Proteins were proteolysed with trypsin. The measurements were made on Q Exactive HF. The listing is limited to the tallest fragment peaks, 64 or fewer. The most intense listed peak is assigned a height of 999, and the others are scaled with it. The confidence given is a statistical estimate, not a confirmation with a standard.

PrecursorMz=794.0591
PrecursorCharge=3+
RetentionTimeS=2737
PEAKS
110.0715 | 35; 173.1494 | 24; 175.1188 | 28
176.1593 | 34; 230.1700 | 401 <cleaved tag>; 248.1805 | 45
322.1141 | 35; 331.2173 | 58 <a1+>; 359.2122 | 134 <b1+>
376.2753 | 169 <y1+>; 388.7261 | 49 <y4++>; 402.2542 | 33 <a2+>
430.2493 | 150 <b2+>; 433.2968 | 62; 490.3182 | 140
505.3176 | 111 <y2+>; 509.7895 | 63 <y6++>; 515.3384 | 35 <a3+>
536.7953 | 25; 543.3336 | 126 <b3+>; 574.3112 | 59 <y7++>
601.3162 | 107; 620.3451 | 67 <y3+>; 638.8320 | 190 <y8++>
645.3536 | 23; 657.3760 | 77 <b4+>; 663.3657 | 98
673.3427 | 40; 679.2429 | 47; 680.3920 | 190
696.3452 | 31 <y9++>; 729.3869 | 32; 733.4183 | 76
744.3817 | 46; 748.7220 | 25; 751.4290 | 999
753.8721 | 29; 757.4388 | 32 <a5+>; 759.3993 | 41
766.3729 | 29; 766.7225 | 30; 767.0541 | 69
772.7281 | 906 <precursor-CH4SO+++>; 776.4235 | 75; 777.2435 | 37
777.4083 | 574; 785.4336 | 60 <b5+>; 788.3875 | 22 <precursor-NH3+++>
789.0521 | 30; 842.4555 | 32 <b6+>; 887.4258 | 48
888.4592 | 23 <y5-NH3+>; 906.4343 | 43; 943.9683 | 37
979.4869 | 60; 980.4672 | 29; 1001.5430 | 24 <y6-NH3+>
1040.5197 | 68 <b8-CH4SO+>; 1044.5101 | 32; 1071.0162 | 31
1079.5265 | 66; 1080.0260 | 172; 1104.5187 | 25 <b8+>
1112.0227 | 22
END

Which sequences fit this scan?
1. [TMT6plex]-EAINQGM[Oxidation]DEELERDEK[TMT6plex] 0.99

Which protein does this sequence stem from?
Pyruvate dehydrogenase E1 component subunit beta (PDHB, A0A9L0THY9), residues 35 to 50.

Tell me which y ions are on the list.
y1, y2, y3, y4, y6, y7, y8 and y9.

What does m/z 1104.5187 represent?
The identity of the m/z 1104.5187 peak is b8+: the first 8 residues (EAINQGMD), charge 1+.